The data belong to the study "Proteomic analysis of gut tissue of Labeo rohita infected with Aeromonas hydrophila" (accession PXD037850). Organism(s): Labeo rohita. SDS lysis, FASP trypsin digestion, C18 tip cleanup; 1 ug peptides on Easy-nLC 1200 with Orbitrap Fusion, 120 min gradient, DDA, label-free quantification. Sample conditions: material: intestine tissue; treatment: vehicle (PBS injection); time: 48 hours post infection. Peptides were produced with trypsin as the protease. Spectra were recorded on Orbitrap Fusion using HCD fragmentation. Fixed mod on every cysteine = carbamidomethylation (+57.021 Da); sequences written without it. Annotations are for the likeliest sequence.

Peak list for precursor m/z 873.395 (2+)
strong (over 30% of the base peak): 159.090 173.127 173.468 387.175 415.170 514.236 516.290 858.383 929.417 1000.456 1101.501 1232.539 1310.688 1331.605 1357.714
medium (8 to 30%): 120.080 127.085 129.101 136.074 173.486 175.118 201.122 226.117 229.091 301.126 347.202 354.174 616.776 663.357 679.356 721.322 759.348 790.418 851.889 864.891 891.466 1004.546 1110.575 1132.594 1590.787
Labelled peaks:
y1 +R: 175.12
y3 +TA: 347.20
y6 +CVD: 721.32
y7 +H: 858.38
y8 +A: 929.42
y9 +A: 1000.46
y10 +T: 1101.50
y11 +M: 1232.54
y11++: 616.78
y12 +V: 1331.61
y13++ +W: 759.35
b2 +(carb)-AN: 229.09
b3 +W: 415.17
b4 +V: 514.24
a3: 387.18
int. NW: 301.13
imm W: 159.09
Possible identities:
#1 (carb)-ANWVMTAAHCVDTAR - 85%
Calculated monoisotopic mass: 1744.7774 Da; Bond coverage: 10 of 14; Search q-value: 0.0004; Protein's organism: Labeo rohita; Residues whose order the peaks leave open: A1-N2, C10-D12, T13-A14